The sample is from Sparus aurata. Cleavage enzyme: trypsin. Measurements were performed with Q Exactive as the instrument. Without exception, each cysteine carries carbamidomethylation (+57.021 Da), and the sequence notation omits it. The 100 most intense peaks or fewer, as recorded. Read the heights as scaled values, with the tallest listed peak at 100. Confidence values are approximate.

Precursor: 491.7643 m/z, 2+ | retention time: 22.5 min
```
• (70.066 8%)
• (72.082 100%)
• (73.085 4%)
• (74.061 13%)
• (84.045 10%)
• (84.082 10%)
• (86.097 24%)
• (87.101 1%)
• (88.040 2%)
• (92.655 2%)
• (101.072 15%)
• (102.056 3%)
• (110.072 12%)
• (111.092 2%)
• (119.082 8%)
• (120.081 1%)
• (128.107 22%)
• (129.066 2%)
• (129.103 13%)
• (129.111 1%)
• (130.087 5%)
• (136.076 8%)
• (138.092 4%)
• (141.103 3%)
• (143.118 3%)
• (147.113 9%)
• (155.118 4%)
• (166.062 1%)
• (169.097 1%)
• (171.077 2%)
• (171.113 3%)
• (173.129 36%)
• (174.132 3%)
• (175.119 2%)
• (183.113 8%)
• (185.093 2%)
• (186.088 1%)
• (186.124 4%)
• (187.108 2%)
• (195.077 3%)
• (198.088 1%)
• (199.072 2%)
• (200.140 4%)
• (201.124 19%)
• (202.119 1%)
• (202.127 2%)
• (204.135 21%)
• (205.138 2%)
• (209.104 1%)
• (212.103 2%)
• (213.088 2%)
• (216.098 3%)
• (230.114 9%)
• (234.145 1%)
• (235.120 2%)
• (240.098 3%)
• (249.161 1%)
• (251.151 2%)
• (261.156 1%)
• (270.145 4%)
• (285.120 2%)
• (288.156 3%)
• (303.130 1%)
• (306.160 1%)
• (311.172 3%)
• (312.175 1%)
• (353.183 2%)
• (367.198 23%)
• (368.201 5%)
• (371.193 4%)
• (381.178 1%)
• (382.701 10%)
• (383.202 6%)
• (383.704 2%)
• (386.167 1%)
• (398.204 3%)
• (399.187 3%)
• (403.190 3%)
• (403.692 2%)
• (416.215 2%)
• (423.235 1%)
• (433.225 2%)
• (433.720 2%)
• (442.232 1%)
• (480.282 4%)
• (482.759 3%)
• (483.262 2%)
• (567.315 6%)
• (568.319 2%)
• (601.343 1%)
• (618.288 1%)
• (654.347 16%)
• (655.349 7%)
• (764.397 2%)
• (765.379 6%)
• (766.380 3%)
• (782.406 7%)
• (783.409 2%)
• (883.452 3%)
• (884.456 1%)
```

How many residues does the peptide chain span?
It contains 9 residues.

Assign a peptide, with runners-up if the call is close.
  VTQSSLYGK (confident)

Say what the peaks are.
- y1, 147.113
- y2, 204.135
- y3, 367.198
- y4, 480.282
- y5, 567.315
- y6, 654.347
- y7, 782.406
- y8, 883.452
- y8^2, 442.232
- b2, 201.124
- b4, 416.215
- y1-H2O, 129.103
- y1-NH3, 130.087
- y2-H2O, 186.124
- y2-NH3, 187.108
- y7-H2O, 764.397
- y7-NH3, 765.379
- y7-H2O^2, 382.701
- y8-H2O^2, 433.225
- y8-NH3^2, 433.720
- b2-H2O, 183.113
- b3-H2O, 311.172
- b4-H2O, 398.204
- b4-NH3, 399.187
- a2, 173.129
- parent-H2O^2, 482.759
- int QS-H2O, 198.088
- int TQ-CO, 202.119
- int TQ-H2O, 212.103
- int QS, 216.098
- int TQ, 230.114
- int SSL-H2O, 270.145
- int QSS-H2O, 285.120
- int SSL, 288.156
- int QSS, 303.130
- Imm-V, 72.082
- Imm-T, 74.061
- Imm-Q-NH3, 84.045
- Imm-K-NH3, 84.082
- Imm-L/I, 86.097
- Imm-Q, 101.072
- Imm-Y, 136.076
- Imm-V 13C, 73.085
- Imm-L/I 13C, 87.101
- a2 13C, 174.132
- b2 13C, 202.127
- y2 13C, 205.138
- b3-H2O 13C, 312.175
- y3 13C, 368.201
- y7-H2O^2 13C, 383.202
- y7-H2O^2 13C2, 383.704
- parent-H2O^2 13C, 483.262
- y5 13C, 568.319
- y6 13C, 655.349
- y7-NH3 13C, 766.380
- y7 13C, 783.409
- y8 13C, 884.456

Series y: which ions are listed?
y1, y2, y3, y4, y5, y6, y7 and y8.